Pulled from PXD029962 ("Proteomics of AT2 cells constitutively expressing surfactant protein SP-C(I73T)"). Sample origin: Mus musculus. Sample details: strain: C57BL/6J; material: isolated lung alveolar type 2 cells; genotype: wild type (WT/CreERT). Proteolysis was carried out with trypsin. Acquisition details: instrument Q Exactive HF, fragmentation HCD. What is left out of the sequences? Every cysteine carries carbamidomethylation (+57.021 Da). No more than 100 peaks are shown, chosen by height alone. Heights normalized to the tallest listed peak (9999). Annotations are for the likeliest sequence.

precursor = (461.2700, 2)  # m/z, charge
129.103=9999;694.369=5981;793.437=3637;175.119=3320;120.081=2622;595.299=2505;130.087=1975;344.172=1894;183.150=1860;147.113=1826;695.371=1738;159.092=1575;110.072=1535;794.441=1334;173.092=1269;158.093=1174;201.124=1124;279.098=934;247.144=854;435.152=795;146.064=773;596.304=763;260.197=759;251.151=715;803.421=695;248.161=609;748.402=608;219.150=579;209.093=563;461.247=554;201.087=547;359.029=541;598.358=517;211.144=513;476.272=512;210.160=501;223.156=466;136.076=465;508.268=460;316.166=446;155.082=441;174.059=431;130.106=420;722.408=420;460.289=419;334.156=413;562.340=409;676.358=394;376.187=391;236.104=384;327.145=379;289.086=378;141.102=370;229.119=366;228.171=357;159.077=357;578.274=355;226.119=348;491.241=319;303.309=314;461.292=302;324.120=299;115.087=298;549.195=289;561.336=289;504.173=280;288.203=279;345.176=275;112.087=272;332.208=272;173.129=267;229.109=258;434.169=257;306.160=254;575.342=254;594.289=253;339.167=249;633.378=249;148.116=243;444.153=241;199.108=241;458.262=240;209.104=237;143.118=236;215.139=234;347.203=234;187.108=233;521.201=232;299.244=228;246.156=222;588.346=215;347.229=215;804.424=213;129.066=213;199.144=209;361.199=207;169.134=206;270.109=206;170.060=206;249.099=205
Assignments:
- y1+ +R, 175.119
- y2+ +W, 361.199
- y3+ +F, 508.268
- y4+ +S, 595.299
- y5+ +V, 694.369
- y6+ +V, 793.437
- b2+ +KV, 228.171
- b5+ +VSF, 561.336
- y1-NH3+, 158.093
- y2-NH3+, 344.172
- y3-NH3+, 491.241
- y4-NH3+, 578.274
- y5-H2O+, 676.358
- b2-H2O+, 210.160
- b2-NH3+, 211.144
- a3+, 299.244
- imm. R-NH3, 112.087
- imm. F, 120.081
- imm. W, 159.092
- y2-NH3+ isotope, 345.176
- y4+ isotope, 596.304
- y5+ isotope, 695.371
- y6+ isotope, 794.441
Proposed sequence: KVVSFWR [0.99]
Modifications: none
Chemical formula: C45H68N12O9
Theoretical neutral mass: 920.5232 Da
Error: +2.4 ppm
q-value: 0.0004
Organism: Mus musculus
Residues the ladder does not order: none